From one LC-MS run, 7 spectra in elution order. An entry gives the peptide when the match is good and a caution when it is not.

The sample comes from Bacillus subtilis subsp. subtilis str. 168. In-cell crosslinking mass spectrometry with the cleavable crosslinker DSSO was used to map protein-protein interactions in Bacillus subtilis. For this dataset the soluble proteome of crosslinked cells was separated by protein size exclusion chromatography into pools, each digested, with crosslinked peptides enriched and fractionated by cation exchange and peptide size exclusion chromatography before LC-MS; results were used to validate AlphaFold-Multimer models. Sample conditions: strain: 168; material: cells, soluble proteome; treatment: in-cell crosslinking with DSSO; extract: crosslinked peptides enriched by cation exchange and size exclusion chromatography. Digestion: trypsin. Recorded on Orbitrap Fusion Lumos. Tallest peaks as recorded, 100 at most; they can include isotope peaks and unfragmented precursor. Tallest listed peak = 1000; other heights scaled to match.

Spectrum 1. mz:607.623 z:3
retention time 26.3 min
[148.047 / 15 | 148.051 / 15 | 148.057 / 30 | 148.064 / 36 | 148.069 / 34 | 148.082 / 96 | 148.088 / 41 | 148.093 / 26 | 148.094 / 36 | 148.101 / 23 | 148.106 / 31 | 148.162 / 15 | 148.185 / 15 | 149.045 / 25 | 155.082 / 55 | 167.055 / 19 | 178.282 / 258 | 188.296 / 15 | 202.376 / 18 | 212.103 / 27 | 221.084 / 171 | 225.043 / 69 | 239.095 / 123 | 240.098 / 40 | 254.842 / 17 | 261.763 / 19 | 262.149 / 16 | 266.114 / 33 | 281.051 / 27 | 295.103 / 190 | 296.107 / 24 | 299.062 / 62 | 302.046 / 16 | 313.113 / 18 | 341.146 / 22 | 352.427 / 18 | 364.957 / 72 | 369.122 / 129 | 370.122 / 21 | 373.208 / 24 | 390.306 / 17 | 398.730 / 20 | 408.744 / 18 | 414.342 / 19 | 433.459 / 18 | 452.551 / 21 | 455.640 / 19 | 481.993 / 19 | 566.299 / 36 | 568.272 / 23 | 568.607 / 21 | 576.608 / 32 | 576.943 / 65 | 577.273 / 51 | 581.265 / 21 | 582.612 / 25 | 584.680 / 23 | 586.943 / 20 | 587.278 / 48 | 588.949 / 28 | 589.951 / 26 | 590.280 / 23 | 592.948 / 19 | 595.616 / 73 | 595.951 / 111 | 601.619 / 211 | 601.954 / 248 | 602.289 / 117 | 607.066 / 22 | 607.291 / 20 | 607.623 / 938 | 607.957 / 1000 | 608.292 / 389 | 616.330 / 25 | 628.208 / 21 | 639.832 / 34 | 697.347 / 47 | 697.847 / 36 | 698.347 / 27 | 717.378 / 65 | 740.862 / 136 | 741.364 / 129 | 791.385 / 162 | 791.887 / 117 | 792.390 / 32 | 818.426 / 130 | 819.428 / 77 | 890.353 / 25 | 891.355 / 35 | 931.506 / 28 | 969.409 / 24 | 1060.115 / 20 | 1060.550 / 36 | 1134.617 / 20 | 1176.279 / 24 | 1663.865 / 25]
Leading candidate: no peptide assigned

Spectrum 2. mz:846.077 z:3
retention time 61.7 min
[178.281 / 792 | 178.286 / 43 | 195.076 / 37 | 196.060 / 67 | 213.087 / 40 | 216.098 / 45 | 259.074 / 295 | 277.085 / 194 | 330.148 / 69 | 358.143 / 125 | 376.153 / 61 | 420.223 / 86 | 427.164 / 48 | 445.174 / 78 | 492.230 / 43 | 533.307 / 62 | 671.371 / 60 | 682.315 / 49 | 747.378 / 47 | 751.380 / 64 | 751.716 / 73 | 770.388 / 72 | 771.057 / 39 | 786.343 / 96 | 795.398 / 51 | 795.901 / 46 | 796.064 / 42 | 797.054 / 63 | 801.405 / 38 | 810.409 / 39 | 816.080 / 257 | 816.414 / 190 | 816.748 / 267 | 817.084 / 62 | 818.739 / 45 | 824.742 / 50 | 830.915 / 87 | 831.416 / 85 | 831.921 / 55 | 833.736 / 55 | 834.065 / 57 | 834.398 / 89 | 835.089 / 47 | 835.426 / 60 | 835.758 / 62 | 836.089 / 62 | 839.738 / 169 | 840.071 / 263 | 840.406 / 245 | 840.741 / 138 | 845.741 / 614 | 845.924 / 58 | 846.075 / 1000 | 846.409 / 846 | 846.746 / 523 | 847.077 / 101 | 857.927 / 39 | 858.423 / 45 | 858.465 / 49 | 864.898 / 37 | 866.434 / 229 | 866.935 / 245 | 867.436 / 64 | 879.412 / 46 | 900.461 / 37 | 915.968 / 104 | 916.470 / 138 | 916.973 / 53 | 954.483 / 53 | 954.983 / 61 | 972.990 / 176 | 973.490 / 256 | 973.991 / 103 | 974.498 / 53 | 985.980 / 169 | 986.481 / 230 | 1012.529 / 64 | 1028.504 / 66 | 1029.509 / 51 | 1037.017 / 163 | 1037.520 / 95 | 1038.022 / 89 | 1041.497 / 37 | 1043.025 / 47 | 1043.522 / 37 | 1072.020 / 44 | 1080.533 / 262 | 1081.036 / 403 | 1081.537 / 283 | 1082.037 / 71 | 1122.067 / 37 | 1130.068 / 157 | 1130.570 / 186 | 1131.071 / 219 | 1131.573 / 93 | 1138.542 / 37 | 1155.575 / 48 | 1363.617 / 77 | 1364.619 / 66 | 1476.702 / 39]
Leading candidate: unassigned

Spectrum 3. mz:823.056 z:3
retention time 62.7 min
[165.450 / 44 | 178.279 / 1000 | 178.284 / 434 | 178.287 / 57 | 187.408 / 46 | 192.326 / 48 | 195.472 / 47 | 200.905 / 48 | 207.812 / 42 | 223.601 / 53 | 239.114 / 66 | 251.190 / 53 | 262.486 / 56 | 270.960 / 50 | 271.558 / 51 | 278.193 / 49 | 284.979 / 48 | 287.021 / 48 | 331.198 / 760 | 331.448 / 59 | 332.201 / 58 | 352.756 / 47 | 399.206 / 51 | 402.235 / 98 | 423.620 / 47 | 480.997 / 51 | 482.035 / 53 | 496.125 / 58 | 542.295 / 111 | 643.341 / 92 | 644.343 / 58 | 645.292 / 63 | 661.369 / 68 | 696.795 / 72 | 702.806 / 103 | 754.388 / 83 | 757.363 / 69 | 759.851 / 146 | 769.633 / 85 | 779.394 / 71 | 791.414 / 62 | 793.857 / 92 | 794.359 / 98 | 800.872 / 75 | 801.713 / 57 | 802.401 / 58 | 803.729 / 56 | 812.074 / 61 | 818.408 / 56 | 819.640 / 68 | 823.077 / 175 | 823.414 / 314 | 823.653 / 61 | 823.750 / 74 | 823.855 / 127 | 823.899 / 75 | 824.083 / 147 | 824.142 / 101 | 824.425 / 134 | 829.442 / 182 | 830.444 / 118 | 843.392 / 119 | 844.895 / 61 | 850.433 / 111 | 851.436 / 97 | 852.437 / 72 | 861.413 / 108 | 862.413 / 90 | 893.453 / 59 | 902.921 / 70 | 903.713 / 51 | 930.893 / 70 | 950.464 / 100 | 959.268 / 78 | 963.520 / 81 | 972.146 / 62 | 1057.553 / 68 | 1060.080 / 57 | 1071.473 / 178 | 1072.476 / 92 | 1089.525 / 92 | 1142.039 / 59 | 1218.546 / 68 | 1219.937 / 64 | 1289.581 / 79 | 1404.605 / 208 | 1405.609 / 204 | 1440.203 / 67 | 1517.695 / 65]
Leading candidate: none found

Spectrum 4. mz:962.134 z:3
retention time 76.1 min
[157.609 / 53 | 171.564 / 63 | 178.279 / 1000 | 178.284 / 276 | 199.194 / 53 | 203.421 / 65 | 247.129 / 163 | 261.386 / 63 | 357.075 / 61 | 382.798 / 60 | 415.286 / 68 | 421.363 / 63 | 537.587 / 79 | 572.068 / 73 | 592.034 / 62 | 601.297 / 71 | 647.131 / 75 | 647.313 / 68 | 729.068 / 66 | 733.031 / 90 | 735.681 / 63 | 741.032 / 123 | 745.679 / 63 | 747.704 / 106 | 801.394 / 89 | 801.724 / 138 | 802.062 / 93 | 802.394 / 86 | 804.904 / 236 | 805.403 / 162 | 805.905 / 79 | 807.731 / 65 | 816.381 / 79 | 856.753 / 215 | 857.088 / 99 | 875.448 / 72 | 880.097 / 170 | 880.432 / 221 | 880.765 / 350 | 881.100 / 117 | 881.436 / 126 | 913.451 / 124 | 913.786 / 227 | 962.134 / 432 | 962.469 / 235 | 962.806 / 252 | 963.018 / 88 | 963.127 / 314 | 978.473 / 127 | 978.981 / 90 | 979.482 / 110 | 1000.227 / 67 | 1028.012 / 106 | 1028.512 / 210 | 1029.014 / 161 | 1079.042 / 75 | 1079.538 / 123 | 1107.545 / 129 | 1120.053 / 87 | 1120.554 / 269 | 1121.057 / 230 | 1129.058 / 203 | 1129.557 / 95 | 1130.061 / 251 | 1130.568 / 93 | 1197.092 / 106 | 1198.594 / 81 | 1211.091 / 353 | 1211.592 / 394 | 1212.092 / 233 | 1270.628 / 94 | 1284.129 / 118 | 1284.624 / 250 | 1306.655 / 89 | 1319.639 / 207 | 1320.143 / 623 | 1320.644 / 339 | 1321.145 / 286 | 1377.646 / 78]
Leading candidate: RDTSAGIDTTSIFSRPSYVTTYFAVE
Match confidence: 90%
Modifications: none | Monoisotopic mass: 2883.3927 Da | Taxon: Bacillus subtilis
Fragment annotation:
247.13  y2
816.38  b8
804.90  b15 2+
978.47  b18 2+
1028.01  b19 2+
1129.06  b21 2+
1284.13  b23 2+
1319.64  b24 2+
1120.05  b21-H2O 2+
1120.55  b21-NH3 2+
962.13  precursor 3+
805.40  b15 2+ iso1
805.91  b15 2+ iso2
962.47  precursor 3+ iso1
962.81  precursor 3+ iso2
978.98  b18 2+ iso1
979.48  b18 2+ iso2
1028.51  b19 2+ iso1
1029.01  b19 2+ iso2
1121.06  b21-NH3 2+ iso1
1129.56  b21 2+ iso1
1130.06  b21 2+ iso2
1130.57  b21 2+ iso3
1284.62  b23 2+ iso1
1320.14  b24 2+ iso1
1320.64  b24 2+ iso2
1321.15  b24 2+ iso3

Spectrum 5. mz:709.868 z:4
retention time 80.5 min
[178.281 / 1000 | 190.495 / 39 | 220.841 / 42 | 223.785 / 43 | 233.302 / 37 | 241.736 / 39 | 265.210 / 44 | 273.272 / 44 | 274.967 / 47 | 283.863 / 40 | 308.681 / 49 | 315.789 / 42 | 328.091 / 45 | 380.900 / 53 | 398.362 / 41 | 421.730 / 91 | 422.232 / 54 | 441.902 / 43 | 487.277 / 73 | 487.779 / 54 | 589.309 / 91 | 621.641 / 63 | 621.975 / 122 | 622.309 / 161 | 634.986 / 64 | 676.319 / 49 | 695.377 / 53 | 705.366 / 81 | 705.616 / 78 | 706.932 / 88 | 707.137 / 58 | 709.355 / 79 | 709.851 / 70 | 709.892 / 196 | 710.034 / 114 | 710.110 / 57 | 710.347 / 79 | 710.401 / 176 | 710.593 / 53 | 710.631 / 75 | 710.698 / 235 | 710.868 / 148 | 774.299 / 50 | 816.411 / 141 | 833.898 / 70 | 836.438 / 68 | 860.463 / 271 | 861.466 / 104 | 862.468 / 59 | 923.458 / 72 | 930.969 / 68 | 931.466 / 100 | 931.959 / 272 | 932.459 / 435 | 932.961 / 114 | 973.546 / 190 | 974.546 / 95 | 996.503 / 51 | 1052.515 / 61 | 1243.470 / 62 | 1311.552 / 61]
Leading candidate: no reliable match

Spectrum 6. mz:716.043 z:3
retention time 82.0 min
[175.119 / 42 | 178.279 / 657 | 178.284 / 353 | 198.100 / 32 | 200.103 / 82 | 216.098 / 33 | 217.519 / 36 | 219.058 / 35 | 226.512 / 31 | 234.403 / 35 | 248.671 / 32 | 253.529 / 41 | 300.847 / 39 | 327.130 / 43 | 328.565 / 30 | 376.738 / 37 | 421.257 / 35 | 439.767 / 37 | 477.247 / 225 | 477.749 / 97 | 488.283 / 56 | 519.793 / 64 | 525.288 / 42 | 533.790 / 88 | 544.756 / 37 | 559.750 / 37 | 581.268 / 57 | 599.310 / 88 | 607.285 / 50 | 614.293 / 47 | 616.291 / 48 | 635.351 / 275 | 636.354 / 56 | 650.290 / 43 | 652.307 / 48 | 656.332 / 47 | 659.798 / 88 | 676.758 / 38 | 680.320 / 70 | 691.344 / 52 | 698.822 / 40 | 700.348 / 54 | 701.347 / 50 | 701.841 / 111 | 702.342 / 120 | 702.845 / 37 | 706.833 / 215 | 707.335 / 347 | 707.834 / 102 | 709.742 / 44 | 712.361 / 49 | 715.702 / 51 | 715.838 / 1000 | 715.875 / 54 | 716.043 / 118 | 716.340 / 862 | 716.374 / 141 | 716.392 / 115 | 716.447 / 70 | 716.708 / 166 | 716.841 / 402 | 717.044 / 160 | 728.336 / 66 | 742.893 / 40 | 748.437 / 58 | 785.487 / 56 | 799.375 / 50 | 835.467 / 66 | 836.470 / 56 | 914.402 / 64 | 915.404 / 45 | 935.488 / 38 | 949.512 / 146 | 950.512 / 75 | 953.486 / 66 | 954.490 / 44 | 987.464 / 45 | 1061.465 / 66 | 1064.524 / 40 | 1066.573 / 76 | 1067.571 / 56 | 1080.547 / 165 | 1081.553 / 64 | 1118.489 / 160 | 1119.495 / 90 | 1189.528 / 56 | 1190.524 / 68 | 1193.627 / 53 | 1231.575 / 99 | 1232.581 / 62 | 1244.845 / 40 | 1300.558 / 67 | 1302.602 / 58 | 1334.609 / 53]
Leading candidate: no peptide assigned

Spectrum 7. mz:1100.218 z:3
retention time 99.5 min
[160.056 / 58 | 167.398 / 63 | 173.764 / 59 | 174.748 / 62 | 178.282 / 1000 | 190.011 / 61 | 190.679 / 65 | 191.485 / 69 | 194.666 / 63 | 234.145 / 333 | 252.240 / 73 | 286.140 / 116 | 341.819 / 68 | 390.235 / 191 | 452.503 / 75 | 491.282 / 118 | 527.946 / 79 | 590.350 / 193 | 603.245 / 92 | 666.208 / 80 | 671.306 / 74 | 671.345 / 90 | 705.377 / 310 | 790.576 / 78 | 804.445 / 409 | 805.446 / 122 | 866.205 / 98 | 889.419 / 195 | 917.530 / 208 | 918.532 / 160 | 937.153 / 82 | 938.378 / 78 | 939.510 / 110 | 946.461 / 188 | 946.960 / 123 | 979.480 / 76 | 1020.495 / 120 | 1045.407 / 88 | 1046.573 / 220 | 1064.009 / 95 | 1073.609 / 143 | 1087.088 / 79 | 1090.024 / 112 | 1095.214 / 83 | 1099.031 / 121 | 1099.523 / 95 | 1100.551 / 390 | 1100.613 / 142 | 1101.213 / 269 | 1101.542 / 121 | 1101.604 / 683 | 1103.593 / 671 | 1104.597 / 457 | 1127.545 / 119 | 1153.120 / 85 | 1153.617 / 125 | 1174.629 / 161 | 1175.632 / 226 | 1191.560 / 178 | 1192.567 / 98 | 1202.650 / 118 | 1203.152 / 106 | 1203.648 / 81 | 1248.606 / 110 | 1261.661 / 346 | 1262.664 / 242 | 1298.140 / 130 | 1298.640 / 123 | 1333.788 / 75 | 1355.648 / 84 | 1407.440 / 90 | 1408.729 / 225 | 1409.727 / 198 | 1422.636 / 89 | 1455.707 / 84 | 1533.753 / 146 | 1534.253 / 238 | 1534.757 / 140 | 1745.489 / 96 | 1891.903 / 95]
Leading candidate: unidentified